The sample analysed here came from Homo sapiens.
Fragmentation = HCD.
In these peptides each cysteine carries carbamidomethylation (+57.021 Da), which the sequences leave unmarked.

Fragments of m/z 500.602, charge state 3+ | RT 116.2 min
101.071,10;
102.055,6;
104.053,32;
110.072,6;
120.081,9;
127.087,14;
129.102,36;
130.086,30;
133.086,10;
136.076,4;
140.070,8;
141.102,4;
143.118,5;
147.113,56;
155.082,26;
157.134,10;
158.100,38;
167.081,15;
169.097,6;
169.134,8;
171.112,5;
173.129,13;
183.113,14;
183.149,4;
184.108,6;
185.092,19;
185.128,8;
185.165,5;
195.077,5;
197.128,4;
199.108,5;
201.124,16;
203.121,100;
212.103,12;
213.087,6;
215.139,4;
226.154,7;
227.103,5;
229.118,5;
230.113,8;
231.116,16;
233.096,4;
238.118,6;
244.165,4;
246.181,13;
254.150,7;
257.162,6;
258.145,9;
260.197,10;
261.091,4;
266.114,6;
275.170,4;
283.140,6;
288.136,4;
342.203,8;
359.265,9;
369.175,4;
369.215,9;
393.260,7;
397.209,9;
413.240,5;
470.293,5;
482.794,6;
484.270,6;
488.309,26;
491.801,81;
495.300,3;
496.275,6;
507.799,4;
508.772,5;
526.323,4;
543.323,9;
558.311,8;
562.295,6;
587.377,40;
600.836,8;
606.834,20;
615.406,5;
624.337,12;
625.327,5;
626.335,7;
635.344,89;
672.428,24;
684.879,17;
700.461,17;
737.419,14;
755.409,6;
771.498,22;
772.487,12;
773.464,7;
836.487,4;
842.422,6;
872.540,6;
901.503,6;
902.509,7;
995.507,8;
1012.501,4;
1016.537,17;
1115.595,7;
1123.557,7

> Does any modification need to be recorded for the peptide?
The answer is no.

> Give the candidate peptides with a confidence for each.
MVGPVDEVRELQK
Estimated confidence: 99%

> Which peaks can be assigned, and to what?
203.121 -> a2, 635.344 -> y11²⁺, 147.113 -> y1, 129.102 -> y1-H2O, 104.053 -> immonium M, 130.086 -> y1-NH3, 606.834 -> y10²⁺, 684.879 -> y12²⁺, 1016.537 -> y8, 231.116 -> b2, 101.071 -> immonium Q, 258.145 -> y2-NH3, 558.311 -> y9²⁺, 254.150 -> int(VGP), 1115.595 -> y9, 902.509 -> y7 iso1, 626.335 -> y11-H2O²⁺, 901.503 -> y7, 102.055 -> immonium E, 257.162 -> y2-H2O, 508.772 -> y8²⁺, 369.175 -> int(GPVD), 275.170 -> y2, 288.136 -> b3

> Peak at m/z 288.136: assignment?
The identity of the m/z 288.136 peak is b3: the first 3 residues (MVG), charge 1+.